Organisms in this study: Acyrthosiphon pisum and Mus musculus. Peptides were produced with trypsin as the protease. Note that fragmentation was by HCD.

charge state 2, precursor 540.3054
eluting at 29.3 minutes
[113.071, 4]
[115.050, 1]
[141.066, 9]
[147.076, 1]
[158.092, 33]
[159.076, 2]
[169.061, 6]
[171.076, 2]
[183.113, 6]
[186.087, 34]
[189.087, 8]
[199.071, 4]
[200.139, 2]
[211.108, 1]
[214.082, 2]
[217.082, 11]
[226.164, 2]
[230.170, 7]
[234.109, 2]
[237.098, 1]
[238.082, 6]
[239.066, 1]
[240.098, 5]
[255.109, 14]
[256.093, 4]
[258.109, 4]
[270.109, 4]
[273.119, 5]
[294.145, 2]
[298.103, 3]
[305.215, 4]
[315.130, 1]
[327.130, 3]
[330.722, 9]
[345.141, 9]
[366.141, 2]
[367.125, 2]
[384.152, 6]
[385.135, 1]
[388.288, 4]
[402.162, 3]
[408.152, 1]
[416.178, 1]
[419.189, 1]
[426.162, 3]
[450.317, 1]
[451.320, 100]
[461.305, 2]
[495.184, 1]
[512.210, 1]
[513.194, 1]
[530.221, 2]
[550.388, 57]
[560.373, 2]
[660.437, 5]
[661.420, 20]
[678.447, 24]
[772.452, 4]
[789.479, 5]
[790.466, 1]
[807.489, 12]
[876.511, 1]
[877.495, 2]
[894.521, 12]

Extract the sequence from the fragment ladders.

The precursor is at m/z 540.3054, its charge is 2+, and its neutral mass is 1078.596 Da.

y ladder, starting at 19.018 for water plus a proton, read from the C-terminus:
y1 451.320: +432.302 = K(+304.21)
y2 550.388: +99.068 = V
y3 678.447: +128.059 = Q
y4 807.489: +129.042 = E
y5 894.521: +87.032 = S
Difference between MH+ and the last y ion: 185.08 = perhaps A + N, or G + Q (order unknown)

Reading the b ions from the N-terminus, with a proton (1.007) as the start:
b2 186.087: +185.080 = perhaps A + N, or G + Q (order unknown)
b3 273.119: +87.032 = S
b4 402.162: +129.043 = E
b5 530.221: +128.059 = Q
From the last b ion to the whole peptide (MH+, less water): 531.37 = perhaps K(+304.21) + V (order unknown)

Partial sequence: [185.080]SEQVK[TMTpro].

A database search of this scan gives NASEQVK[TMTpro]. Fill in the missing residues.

- NA: calculated 185.080, observed 185.080
Calculated mass 1078.594 Da; observed 1078.596 Da.

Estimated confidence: very strong, 99%
Peak assignments: 141.066 (internal AS-H2O) | 158.092 (a2) | 159.076 (internal AS) | 169.061 (b2-NH3) | 186.087 (b2) | 189.087 (internal SE-CO) | 199.071 (internal SE-H2O) | 217.082 (internal SE) | 240.098 (internal EQ-H2O) | 255.109 (b3-H2O) | 256.093 (b3-NH3) | 258.109 (internal EQ) | 273.119 (b3) | 305.215 (tag ion) | 327.130 (internal SEQ-H2O) | 345.141 (internal SEQ) | 384.152 (b4-H2O) | 385.135 (b4-NH3) | 402.162 (b4) | 416.178 (internal ASEQ) | 451.320 (y1) | 512.210 (b5-H2O) | 513.194 (b5-NH3) | 530.221 (b5) | 550.388 (y2) | 660.437 (y3-H2O) | 661.420 (y3-NH3) | 678.447 (y3) | 789.479 (y4-H2O) | 790.466 (y4-NH3) | 807.489 (y4) | 876.511 (y5-H2O) | 877.495 (y5-NH3) | 894.521 (y5)